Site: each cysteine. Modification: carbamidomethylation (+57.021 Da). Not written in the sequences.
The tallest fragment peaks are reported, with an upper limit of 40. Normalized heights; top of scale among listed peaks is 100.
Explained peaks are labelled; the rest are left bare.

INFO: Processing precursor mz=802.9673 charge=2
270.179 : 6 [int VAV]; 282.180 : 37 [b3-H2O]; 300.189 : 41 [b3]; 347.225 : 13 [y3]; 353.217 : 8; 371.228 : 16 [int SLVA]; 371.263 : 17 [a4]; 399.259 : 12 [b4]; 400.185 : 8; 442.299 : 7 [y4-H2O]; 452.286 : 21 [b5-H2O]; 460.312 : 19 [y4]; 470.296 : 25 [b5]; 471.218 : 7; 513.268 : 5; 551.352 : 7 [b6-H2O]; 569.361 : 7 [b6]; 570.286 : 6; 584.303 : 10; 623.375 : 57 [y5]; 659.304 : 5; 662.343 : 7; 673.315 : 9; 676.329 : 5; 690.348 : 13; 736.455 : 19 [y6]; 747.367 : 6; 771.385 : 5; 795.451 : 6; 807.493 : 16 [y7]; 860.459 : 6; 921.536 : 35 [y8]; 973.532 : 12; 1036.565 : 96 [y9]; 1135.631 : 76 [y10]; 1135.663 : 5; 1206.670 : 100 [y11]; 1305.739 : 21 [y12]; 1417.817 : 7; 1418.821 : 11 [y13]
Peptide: VSLVAVDNAIYLLSK
Match probability: 99%
Chemical formula: C74H125N17O22 | Monoisotopic mass: 1603.9185 Da | Explained intensity: 84% | From protein: Uncharacterized protein (LOC109047018, A0A8C1PTN3) | Position in protein: 594-608 | Neutral mass: 1603.920 Da | Order not shown by the fragments: V1-S2, L13-K15

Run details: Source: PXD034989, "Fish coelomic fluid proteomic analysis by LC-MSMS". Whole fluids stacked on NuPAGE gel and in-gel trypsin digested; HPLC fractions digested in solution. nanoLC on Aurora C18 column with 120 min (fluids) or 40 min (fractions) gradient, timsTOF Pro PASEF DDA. Protein cleavage by trypsin. What were the spectra measured on? timsTOF Pro.